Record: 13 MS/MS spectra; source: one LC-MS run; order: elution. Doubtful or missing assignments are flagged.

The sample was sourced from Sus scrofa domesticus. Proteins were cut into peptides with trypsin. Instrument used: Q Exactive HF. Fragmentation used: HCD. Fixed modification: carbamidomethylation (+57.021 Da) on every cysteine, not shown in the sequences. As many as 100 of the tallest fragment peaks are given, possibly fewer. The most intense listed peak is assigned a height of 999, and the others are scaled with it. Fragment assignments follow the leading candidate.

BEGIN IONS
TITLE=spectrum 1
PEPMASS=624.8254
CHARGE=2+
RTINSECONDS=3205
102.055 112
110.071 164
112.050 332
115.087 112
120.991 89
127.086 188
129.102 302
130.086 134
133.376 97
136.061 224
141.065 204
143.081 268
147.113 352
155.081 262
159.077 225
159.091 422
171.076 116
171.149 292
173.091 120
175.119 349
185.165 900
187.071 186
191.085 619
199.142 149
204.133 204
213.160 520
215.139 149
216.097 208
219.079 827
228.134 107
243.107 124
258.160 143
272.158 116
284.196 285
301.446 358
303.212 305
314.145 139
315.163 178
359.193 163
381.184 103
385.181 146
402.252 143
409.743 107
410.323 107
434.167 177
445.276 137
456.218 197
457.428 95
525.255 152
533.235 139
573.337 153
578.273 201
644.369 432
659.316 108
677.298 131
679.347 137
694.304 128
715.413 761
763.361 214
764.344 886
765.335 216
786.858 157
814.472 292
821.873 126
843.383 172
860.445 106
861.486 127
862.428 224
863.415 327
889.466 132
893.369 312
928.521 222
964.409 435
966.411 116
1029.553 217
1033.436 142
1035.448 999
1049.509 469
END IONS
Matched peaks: {"219.079": "b2", "715.413": "y7", "191.085": "a2", "644.369": "y6", "147.113": "y1", "129.102": "y1-H2O", "814.472": "y8", "155.081": "b2-CH4SO", "928.521": "y9", "1029.553": "y10", "315.163": "int(TNV)", "434.167": "b4", "573.337": "y5", "385.181": "int(AAQN)", "533.235": "b5", "314.145": "int(AQN)", "445.276": "y4", "130.086": "y1-NH3"}
Hits:
1. M(ox)ATNVAAQNAIK isolated at M+1 (very strong, 99%)

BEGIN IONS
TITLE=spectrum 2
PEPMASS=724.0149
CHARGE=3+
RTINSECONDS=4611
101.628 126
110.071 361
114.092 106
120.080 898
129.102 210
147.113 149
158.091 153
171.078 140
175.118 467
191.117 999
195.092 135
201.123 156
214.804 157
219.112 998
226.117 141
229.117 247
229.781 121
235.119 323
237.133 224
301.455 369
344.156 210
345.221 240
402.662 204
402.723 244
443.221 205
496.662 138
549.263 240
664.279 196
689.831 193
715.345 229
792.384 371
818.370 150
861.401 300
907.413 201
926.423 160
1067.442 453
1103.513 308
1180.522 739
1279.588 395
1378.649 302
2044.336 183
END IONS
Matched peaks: {"191.117": "a2", "219.112": "b2", "120.080": "imm. F", "1180.522": "y10", "175.118": "y1", "1067.442": "y9", "1279.588": "y11", "792.384": "y7", "1378.649": "y12", "861.401": "y16²⁺", "229.117": "int(VE)", "549.263": "y5", "344.156": "int(SGAQ)", "907.413": "y8", "664.279": "y6", "689.831": "y12²⁺", "201.123": "int(VE-CO)", "158.091": "y1-NH3"}
Hits:
1. AFVESGAQVVICDKDESTGR isolated at M+2 (strong, 95%)

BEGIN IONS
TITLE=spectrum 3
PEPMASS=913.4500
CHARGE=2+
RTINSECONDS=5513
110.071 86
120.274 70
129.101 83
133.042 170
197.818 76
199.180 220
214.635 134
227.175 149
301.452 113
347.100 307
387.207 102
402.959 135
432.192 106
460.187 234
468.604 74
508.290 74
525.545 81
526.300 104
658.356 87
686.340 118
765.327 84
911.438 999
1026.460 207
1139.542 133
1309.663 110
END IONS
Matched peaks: {"911.438": "y7", "347.100": "int(CEG)", "460.187": "int(LCEG)", "199.180": "a2", "1026.460": "y8", "133.042": "imm. C(cam)", "227.175": "b2", "1139.542": "y9", "686.340": "y5", "1309.663": "y11", "526.300": "y4", "387.207": "b3", "110.071": "imm. H", "129.101": "y1-H2O", "508.290": "y4-H2O"}
Hits:
1. LLCEGLLDPQCHLEK isolated at M+1 (very strong, 99%)

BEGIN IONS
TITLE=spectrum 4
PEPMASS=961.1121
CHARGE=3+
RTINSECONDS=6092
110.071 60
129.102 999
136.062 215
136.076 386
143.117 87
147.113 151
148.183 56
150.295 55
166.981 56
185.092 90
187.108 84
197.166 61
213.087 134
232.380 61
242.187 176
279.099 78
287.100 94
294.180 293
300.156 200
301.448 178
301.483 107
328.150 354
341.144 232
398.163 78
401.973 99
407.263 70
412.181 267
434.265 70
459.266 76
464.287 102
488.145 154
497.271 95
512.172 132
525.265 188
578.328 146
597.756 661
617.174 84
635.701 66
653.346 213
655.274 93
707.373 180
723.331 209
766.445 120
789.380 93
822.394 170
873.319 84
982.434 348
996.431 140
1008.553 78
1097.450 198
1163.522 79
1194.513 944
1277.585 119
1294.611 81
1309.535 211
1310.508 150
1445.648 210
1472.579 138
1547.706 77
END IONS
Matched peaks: {"129.102": "y1-H2O", "1194.513": "y10", "597.756": "y10²⁺", "136.076": "imm. Y", "982.434": "y8", "294.180": "y2", "412.181": "int(PENA)", "341.144": "int(PEN)", "1309.535": "y11", "1097.450": "y9", "525.265": "int(PENAI)", "707.373": "y6", "242.187": "b2", "822.394": "y7", "488.145": "int(DPDC)", "147.113": "y1", "578.328": "y5", "1472.579": "y12", "213.087": "int(DP)", "766.445": "b7", "464.287": "y4", "287.100": "int(NDG)", "655.274": "y11²⁺", "185.092": "int(DP-CO)", "279.099": "int(YD)", "1008.553": "b9", "407.263": "y3"}
Hits:
1. LKPENAIQNNDGLYDPDCDENGLFK isolated at M+2 (strong, 95%)

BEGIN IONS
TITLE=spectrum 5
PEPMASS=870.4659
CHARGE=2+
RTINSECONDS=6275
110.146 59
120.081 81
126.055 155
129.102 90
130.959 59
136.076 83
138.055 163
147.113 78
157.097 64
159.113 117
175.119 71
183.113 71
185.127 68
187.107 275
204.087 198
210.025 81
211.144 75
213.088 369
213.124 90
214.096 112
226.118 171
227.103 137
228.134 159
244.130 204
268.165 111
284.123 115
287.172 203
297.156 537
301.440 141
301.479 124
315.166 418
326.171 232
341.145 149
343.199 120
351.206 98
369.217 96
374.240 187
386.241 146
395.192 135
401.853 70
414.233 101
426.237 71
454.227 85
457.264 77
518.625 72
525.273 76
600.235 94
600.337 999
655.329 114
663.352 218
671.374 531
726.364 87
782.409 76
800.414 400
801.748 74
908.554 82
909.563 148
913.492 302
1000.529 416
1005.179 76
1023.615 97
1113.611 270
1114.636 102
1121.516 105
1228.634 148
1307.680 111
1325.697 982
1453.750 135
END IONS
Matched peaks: {"600.337": "y6", "1325.697": "y13", "671.374": "y7", "315.166": "int(SVGA)", "1000.529": "y10", "800.414": "y8", "213.088": "int(PD)", "913.492": "y9", "187.107": "b2", "1113.611": "y11", "326.171": "int(PDL)", "663.352": "y13²⁺", "244.130": "int(SVG)", "374.240": "y4", "226.118": "int(GAP)", "228.134": "int(VGA)", "341.145": "int(GAPD)", "1228.634": "y12", "386.241": "a5", "227.103": "int(PE)", "1453.750": "y15", "343.199": "b4", "159.113": "a2", "284.123": "int(APD)", "655.329": "int(PDLSLE)", "1307.680": "y13-H2O", "268.165": "b3-H2O", "414.233": "b5", "129.102": "y1-H2O", "454.227": "int(PEGGI)", "147.113": "y1", "782.409": "y8-H2O", "157.097": "int(VG)"}
Hits:
1. VSVGAPDLSLEAPEGGIK isolated at M+1 (very strong, 99%)

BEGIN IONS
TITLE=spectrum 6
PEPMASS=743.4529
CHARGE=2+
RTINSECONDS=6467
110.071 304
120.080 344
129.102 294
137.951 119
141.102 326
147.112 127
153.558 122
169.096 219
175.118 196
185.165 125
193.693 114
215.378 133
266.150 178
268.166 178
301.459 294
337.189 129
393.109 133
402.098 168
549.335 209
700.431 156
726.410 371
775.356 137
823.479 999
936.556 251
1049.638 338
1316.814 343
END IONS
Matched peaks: {"823.479": "y9", "1316.814": "y14", "1049.638": "y11", "141.102": "a2", "936.556": "y10", "169.096": "b2", "549.335": "b6", "175.118": "y1", "268.166": "int(PAV)", "266.150": "b3", "337.189": "b4"}
Hits:
1. APPAVIIPAAAPLAGR isolated at M+1 (strong, 90%)

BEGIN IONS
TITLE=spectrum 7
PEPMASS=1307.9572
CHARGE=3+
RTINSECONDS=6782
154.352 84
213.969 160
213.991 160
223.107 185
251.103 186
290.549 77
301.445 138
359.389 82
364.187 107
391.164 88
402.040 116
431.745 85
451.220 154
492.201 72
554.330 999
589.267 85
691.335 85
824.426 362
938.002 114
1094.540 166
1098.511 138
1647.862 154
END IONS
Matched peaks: {"554.330": "y6", "824.426": "y17²⁺", "251.103": "b2", "223.107": "a2", "1647.862": "y17", "451.220": "b4", "1098.511": "y11", "938.002": "y20²⁺", "364.187": "b3", "391.164": "int(TASM)"}
Hits:
1. SYLSSSAPSSSTASMDNMQLGAVPGLGPKPACTDPGVGPK isolated at M+2 (weak, 55%)

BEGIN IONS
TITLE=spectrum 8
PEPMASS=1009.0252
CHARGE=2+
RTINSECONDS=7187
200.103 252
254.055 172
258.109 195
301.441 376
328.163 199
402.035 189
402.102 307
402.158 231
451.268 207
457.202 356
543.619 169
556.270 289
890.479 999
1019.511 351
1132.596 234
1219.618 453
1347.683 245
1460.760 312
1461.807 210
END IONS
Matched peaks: {"890.479": "y7", "1219.618": "y10", "457.202": "b4", "1019.511": "y8", "1460.760": "y12", "556.270": "b5", "200.103": "b2", "1347.683": "y11", "1132.596": "y9", "451.268": "y3", "328.163": "b3", "258.109": "int(QE)"}
Hits:
1. AQQEVLQSLEPQVDYLR isolated at M+1 (very strong, 99%)

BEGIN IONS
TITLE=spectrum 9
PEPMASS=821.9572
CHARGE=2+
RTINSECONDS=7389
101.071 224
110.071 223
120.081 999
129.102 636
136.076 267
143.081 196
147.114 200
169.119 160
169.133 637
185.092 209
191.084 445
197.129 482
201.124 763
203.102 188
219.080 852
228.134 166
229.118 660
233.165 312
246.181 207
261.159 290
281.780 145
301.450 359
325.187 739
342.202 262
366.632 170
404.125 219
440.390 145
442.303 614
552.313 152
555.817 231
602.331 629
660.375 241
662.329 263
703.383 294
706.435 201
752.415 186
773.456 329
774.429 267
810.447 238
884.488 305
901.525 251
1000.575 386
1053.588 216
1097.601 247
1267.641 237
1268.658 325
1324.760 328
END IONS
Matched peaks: {"219.080": "b2", "325.187": "int(PVQ)", "129.102": "y1-H2O", "442.303": "y4", "191.084": "a2", "1000.575": "y9", "773.456": "y7", "1324.760": "y12", "884.488": "y8-NH3", "901.525": "y8", "660.375": "y6", "555.817": "y10-H2O²⁺", "101.071": "imm. Q", "246.181": "y2", "147.114": "y1", "552.313": "int(PVQVQ)"}
Hits:
1. SMVPVQVQLSMPVVK isolated at M+1 (very strong, 99%)

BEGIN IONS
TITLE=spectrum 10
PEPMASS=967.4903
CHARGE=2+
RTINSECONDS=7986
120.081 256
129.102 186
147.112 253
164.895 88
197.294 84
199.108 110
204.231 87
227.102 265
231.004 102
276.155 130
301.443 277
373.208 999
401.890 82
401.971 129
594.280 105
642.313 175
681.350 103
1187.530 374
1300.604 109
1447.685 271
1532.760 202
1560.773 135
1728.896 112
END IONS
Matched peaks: {"373.208": "y3", "1187.530": "b10", "1447.685": "b12", "227.102": "int(PE)", "120.081": "imm. F", "147.112": "y1", "129.102": "y1-H2O", "642.313": "b5", "1560.773": "b13", "276.155": "y2", "199.108": "int(PE-CO)", "1300.604": "b11", "594.280": "b10²⁺"}
Hits:
1. ERLQDMGLEDLFIPEK isolated at M+1 (strong, 90%)

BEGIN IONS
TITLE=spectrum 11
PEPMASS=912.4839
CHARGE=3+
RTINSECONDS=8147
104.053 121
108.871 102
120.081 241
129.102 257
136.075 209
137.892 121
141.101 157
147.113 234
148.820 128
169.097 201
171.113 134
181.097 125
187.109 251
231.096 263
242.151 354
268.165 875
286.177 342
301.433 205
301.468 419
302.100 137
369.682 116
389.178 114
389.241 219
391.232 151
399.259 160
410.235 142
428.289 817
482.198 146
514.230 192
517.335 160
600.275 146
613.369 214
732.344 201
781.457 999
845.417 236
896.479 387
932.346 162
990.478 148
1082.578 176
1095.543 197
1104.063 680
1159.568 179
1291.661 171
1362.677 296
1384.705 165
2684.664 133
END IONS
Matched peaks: {"268.165": "b3-H2O", "1104.063": "y20²⁺", "242.151": "int(IAG)", "286.177": "b3", "1362.677": "y12", "129.102": "y1-H2O", "187.109": "b2", "120.081": "imm. F", "147.113": "y1", "389.241": "y3", "169.097": "b2-H2O", "1095.543": "y20-NH3²⁺", "1159.568": "y21-NH3²⁺", "1291.661": "y11", "399.259": "b4", "517.335": "y4"}
Hits:
1. VSVIQPGSFQTNIAGTSDLWDKLEK isolated at M+2 (strong, 90%)

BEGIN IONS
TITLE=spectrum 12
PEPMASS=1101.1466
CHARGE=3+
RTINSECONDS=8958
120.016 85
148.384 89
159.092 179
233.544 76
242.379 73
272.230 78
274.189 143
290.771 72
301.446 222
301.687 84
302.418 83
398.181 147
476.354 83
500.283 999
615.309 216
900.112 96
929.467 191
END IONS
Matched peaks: {"500.283": "y4", "615.309": "y5", "929.467": "y8", "159.092": "imm. W", "398.181": "b3", "274.189": "y2"}
Hits:
1. NPWGEVEWTGQWNDNCPNWNTVDPEVR isolated at M+2 (weak, 50%)

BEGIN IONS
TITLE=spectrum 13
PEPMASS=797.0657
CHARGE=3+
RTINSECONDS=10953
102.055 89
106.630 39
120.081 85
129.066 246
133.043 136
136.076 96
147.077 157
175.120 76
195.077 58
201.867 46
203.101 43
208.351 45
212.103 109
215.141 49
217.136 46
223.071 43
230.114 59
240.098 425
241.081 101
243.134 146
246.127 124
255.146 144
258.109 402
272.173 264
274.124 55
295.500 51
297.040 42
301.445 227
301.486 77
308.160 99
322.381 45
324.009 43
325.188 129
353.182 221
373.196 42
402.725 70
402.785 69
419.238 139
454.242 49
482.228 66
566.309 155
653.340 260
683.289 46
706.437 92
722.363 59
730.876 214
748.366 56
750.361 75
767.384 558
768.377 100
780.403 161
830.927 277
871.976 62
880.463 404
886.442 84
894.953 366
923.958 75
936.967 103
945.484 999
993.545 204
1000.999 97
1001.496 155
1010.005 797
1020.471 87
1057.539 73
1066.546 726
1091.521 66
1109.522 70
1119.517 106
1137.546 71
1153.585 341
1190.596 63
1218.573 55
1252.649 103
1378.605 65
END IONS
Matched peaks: no ion series assigned
Hits: unknown